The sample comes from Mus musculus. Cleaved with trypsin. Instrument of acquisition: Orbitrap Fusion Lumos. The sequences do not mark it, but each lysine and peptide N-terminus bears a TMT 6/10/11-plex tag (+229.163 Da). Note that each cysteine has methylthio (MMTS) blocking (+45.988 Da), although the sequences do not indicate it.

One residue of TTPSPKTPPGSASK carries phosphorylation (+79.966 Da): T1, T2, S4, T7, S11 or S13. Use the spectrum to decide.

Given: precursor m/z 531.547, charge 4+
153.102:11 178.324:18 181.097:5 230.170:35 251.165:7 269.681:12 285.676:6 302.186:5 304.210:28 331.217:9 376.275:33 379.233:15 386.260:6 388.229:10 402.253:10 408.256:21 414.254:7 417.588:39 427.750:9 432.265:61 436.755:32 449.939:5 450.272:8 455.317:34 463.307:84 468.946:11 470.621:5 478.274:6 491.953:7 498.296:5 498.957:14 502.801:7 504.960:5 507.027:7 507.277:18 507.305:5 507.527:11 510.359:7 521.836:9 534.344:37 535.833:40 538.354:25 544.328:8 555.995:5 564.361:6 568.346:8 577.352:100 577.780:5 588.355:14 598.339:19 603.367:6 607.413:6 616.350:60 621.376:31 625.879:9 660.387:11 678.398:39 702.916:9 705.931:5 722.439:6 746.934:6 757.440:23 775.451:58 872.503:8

Site: T7. Peptide: TTPSPKT(ph)PPGSASK. ion(s): b6++ at 535.833 and b4 at 616.350 | fits: T7 | does not fit: S4. Checked against y7++ at 436.755, y5 at 678.398 and y6 at 775.451: T7 fits, no fit for S11. The site that agrees with b2 at 432.265, b6++ at 535.833 and b4 at 616.350 is T7 and not T2.

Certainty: high
Explained peaks: 376.275 y1 | 463.307 y2 | 534.344 y3 | 621.376 y4 | 678.398 y5 | 775.451 y6 | 388.229 y6++ | 872.503 y7 | 436.755 y7++ | 331.217 b1 | 432.265 b2 | 616.350 b4 | 535.833 b6++ | 603.367 y4-H2O | 302.186 y4-H2O++ | 660.387 y5-H2O | 757.440 y6-H2O | 427.750 y7-H2O++ | 478.274 y8-H3PO4++ | 414.254 b2-H2O | 598.339 b4-H2O | 577.352 b7-H3PO4++ | 625.879 b8-H3PO4++ | 702.916 b10-H3PO4++ | 588.355 a4 | 455.317 int(PK) | 230.170 tag ion